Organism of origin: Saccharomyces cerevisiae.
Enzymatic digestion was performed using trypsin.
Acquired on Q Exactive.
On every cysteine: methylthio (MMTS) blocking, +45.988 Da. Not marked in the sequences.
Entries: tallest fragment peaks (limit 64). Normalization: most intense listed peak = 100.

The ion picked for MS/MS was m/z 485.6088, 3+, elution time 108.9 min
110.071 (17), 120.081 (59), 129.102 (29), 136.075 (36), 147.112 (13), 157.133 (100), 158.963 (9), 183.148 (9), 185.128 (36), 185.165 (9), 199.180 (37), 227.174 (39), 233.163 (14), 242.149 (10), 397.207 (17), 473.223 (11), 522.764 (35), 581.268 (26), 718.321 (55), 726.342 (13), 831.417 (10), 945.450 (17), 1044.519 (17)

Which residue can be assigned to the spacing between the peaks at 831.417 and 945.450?
The distance between the peaks is 114.033, which fits the residue mass of asparagine (N), 114.043.

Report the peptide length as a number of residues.
Length: 12 residues.

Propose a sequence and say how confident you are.
AILLVNLHEYNR, high, 99%

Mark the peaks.
110.071 is Imm-H | 136.075 is Imm-Y | 157.133 is a2 | 185.128 is b2 | 199.180 is int. IL-CO | 227.174 is int. IL | 473.223 is y7 2+ | 522.764 is y8 2+ | 581.268 is y4 | 718.321 is y5 | 831.417 is y6 | 945.450 is y7 | 1044.519 is y8

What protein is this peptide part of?
Inclusion body clearance protein IML2 (IML2, P47031), residues 462 to 473.

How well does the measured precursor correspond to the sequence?
Using the theoretical m/z of 485.6087, one obtains an error of +0.3 ppm.

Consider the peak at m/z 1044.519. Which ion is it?
m/z 1044.519 represents y8, namely the last 8 residues (VNLHEYNR), charge 1+.

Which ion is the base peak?
The peak at m/z 157.133 is assigned to a2, which represents the first 2 residues (AI), charge 1+, minus CO.